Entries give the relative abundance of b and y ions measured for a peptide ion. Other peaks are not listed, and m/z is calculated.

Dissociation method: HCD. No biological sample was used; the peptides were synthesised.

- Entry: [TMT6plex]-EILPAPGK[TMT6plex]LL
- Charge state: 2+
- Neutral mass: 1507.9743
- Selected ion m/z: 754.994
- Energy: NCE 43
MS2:
{359.213, 100.0} b1 | {378.763, 4.0} y5^2 | {472.297, 81.0} b2 | {585.381, 47.0} b3 | {602.444, 4.0} y3 | {632.905, 4.0} b8^2 | {659.465, 4.0} y4 | {682.434, 5.0} b4 | {689.447, 1.0} b9^2 | {753.471, 9.0} b5
{756.518, 52.0} y5 | {827.555, 7.0} y6 | {924.608, 22.0} y7 | {1037.692, 4.0} y8 | {1150.776, 1.0} y9

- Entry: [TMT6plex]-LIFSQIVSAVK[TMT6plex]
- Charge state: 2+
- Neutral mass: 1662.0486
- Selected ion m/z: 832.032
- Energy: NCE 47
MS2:
{343.254, 100.0} b1 | {376.276, 33.0} y1 | {456.338, 36.0} b2 | {475.344, 10.0} y2 | {546.381, 6.0} y3 | {603.407, 14.0} b3 | {633.413, 10.0} y4 | {690.439, 10.0} b4 | {732.482, 5.0} y5 | {818.497, 14.0} b5
{845.566, 2.0} y6 | {931.581, 5.0} b6 | {1030.650, 2.0} b7 | {1117.682, 1.0} b8

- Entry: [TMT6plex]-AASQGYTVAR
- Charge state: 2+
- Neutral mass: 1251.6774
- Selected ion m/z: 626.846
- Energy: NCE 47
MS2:
{175.119, 100.0} y1 | {246.156, 17.0} y2 | {301.207, 61.0} b1 | {345.224, 10.0} y3 | {372.244, 34.0} b2 | {459.276, 53.0} b3 | {587.335, 32.0} b4 | {609.336, 8.0} y5 | {644.357, 87.0} b5 | {666.357, 10.0} y6
{807.420, 39.0} b6 | {881.448, 20.0} y8 | {908.468, 17.0} b7 | {952.485, 27.0} y9

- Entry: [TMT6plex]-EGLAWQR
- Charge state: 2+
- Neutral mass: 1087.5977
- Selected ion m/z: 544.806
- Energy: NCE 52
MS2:
{175.119, 100.0} y1 | {303.178, 18.0} y2 | {359.213, 40.0} b1 | {416.234, 100.0} b2 | {489.257, 5.0} y3 | {529.318, 96.0} b3 | {560.294, 4.0} y4 | {600.355, 37.0} b4 | {673.378, 1.0} y5 | {730.399, 7.0} y6

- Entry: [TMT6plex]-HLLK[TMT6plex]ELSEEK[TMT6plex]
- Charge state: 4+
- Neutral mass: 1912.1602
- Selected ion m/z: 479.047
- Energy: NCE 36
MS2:
{184.118, 7.0} b1^2 | {240.660, 16.0} b2^2 | {297.202, 9.0} b3^2 | {317.557, 67.0} b4^3 | {360.571, 79.0} b5^3 | {367.229, 86.0} b1 | {376.276, 78.0} y1 | {398.265, 8.0} b6^3 | {427.276, 4.0} b7^3 | {470.290, 3.0} b8^3
{475.831, 48.0} b4^2 | {478.625, 8.0} y8^3 | {480.313, 73.0} b2 | {505.318, 83.0} y2 | {516.320, 2.0} y9^3 | {540.352, 100.0} b5^2 | {593.397, 7.0} b3 | {596.895, 24.0} b6^2 | {634.361, 43.0} y3 | {640.411, 17.0} b7^2
{660.892, 11.0} y7^2 | {704.932, 7.0} b8^2 | {721.393, 70.0} y4 | {834.477, 8.0} y5

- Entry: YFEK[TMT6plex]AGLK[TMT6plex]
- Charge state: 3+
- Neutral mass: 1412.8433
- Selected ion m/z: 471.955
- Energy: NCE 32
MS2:
{311.139, 18.0} b2 | {376.276, 51.0} y1 | {399.223, 10.0} b4^2 | {440.182, 4.0} b3 | {487.842, 56.0} y5^2 | {489.360, 26.0} y2 | {546.381, 61.0} y3 | {552.363, 100.0} y6^2 | {617.418, 36.0} y4 | {625.897, 35.0} y7^2

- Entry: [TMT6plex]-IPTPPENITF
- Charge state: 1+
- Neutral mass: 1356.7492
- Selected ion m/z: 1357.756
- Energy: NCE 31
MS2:
{343.254, 27.0} b1 | {440.307, 3.0} b2 | {541.355, 23.0} b3 | {720.356, 4.0} y6 | {817.409, 100.0} y7 | {864.503, 4.0} b6 | {918.457, 2.0} y8 | {978.546, 8.0} b7 | {1015.509, 14.0} y9 | {1091.630, 5.0} b8
{1192.677, 2.0} b9